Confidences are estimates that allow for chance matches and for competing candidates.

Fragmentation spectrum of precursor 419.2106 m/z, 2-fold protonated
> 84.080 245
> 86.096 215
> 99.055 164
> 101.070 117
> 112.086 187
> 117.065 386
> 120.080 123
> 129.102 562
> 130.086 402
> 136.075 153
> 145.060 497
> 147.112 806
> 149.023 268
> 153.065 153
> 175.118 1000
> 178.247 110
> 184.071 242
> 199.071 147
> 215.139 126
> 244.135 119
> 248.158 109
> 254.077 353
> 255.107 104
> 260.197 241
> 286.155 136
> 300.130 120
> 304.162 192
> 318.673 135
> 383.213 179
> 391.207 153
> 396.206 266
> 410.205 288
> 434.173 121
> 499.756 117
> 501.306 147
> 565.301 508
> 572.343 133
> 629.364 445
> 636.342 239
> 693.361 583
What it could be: {"GSGAM(+15.99)SAIK": "firm"}
Mods: oxidation on M5 | Chemical formula: C33H60N10O13S | Backbone bonds with an ion: 5 of 8 | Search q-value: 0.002
Fragment assignments: 147.112 (y1) | 260.197 (y2) | 565.301 (y5) | 636.342 (y6) | 318.673 (y6²⁺) | 693.361 (y7) | 145.060 (b2) | 129.102 (y1-H2O) | 130.086 (y1-NH3) | 501.306 (y5-CH4SO) | 572.343 (y6-CH4SO) | 629.364 (y7-CH4SO) | 184.071 (b3-H2O) | 255.107 (b4-H2O) | 117.065 (a2) | 410.205 (precursor-H2O²⁺) | 84.080 (imm K-NH3) | 86.096 (imm L/I)

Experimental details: Sample details: organism: Saccharomyces cerevisiae. Protein cleavage by trypsin. Tandem mass spectra were obtained by HCD.